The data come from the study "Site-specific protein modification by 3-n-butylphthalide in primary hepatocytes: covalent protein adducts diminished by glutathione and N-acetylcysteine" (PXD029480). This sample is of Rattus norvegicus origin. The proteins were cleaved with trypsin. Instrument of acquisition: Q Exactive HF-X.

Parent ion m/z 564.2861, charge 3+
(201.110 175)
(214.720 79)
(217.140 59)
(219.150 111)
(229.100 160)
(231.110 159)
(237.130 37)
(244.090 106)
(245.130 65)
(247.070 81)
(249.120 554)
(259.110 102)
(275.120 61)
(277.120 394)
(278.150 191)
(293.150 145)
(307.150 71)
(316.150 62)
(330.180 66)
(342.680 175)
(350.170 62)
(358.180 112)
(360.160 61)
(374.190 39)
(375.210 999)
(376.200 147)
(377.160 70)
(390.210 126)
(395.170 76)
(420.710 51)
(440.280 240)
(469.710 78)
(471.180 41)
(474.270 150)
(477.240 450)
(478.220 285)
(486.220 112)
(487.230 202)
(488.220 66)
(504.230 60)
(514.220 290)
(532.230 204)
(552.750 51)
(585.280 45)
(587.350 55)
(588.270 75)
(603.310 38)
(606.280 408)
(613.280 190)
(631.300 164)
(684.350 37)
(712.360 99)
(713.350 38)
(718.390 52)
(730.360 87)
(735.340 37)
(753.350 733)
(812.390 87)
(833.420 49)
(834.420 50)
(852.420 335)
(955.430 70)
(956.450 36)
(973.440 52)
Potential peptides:
1) EQHHVVQDMLVPMK (prob. 0.99)
Theoretical neutral mass: 1689.8331 Da
Backbone bonds with an ion: 10 of 13
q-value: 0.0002
Neutral mass: 1689.836 Da
Specificity: one end was not made by the enzyme
Annotated peaks:
(201.110 175) none
(214.720 79) none
(217.140 59) none
(219.150 111) none
(229.100 160) none
(231.110 159) none
(237.130 37) none
(244.090 106) none
(245.130 65) none
(247.070 81) none
(249.120 554) none
(259.110 102) none
(275.120 61) none
(277.120 394) none
(278.150 191) y2
(293.150 145) none
(307.150 71) b5-H2O++
(316.150 62) b5++
(330.180 66) none
(342.680 175) none
(350.170 62) none
(358.180 112) y3-NH3
(360.160 61) int(DML)
(374.190 39) int(HHV)
(375.210 999) y3
(376.200 147) none
(377.160 70) b3-H2O
(390.210 126) none
(395.170 76) b3
(420.710 51) b7-H2O++
(440.280 240) none
(469.710 78) none
(471.180 41) none
(474.270 150) y4
(477.240 450) none
(478.220 285) b8-H2O++
(486.220 112) none
(487.230 202) b8++
(488.220 66) none
(504.230 60) a4
(514.220 290) b4-H2O
(532.230 204) b4
(552.750 51) b9++
(585.280 45) none
(587.350 55) y5
(588.270 75) none
(603.310 38) none
(606.280 408) none
(613.280 190) b5-H2O
(631.300 164) b5
(684.350 37) none
(712.360 99) b6-H2O
(713.350 38) b6-NH3
(718.390 52) y6
(730.360 87) b6
(735.340 37) none
(753.350 733) none
(812.390 87) none
(833.420 49) y7
(834.420 50) y7 13C
(852.420 335) none
(955.430 70) b8-H2O
(956.450 36) none
(973.440 52) b8